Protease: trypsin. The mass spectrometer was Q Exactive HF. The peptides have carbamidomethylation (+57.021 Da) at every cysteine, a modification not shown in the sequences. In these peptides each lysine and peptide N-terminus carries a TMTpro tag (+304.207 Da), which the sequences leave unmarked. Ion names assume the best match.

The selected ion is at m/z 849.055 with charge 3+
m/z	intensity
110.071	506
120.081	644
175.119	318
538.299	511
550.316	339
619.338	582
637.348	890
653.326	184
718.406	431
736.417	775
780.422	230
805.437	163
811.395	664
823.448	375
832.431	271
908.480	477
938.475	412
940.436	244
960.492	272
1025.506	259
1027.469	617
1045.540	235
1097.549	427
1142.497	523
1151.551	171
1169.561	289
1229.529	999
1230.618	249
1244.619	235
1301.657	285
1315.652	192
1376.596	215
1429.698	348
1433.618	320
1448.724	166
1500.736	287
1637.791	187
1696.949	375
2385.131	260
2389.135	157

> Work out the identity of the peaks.
120.08,immonium F
175.12,y(1)+
538.30,y(4)+
550.32,b(3)+
619.34,b(4)-H2O+
637.35,b(4)+
653.33,y(5)+
718.41,b(5)-H2O+
736.42,b(5)+
805.44,b(6)-H2O+
811.40,y(7)+
823.45,b(6)+
938.48,b(7)+
940.44,y(8)+
1025.51,b(8)+
1027.47,y(9)+
1142.50,y(10)+
1151.55,b(10)-H2O+
1169.56,b(10)+
1229.53,y(11)+
1376.60,y(12)+
1433.62,y(13)+

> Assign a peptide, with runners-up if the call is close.
SSASVSDSSGFSDSESADSLYR
Posterior probability: 0.99

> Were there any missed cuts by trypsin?
No missed cleavages.